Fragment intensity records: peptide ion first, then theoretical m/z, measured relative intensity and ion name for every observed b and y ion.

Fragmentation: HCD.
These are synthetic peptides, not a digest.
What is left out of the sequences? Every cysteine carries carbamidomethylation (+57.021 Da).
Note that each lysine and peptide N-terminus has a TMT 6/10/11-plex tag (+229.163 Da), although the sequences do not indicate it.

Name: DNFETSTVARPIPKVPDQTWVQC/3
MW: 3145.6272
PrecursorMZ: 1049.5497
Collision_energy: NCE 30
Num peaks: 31
179.048 58 y1
307.107 85 y2
345.197 73 b1
406.175 27 y3
459.240 24 b2
592.255 15 y4
606.308 21 b3
675.846 64 b10^2
724.373 3 b11^2
735.351 39 b4
780.915 42 b12^2
821.361 15 y6
829.441 6 b13^2
836.399 9 b5
923.431 9 b6
1008.070 39 b14^2
1024.479 12 b7
1033.441 27 y8
1057.604 70 b15^2
1123.547 12 b8
1156.125 9 y18^2
1163.644 100 b17^2
1194.584 9 b9
1206.649 9 y19^2
1227.673 21 b18^2
1271.170 6 y20^2
1278.197 27 b19^2
1344.704 6 y21^2
1371.237 27 b20^2
1401.726 6 y22^2
1586.820 12 y11

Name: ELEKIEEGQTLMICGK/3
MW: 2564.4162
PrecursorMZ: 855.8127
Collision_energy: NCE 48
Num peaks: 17
359.213 100 b1
376.276 42 y1
433.297 78 y2
472.297 41 b2
479.802 33 b4^2
536.344 28 b5^2
593.328 84 y3
600.866 46 b6^2
601.339 77 b3
665.387 38 b7^2
693.898 33 b8^2
706.412 40 y4
757.927 49 b9^2
808.451 15 b10^2
837.452 24 y5
958.597 14 b4
1071.681 6 b5

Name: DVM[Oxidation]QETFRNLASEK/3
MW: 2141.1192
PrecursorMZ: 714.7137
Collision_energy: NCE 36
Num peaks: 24
345.197 93 b1
376.276 74 y1
444.266 41 b2
505.318 28 y2
523.811 10 y7^2
591.301 16 b3
592.350 83 y3
597.346 24 y8^2
626.813 9 b8^2
647.869 79 y9^2
663.387 100 y4
683.835 7 b9^2
712.391 12 y10^2
719.360 9 b4
776.472 47 y5
848.402 19 b5
849.938 3 y12^2
883.933 7 b13^2
890.514 55 y6
899.472 12 y13^2
949.450 16 b6
1096.518 5 b7
1479.746 3 b10
1766.858 10 b13

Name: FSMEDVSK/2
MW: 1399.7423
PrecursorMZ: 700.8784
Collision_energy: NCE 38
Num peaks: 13
376.276 79 y1
377.239 100 b1
463.308 84 y2
464.271 51 b2
562.376 90 y3
595.311 22 b3
677.403 32 y4
724.354 24 b4
806.446 19 y5
839.381 95 b5
937.486 14 y6
938.449 24 b6
1024.518 30 y7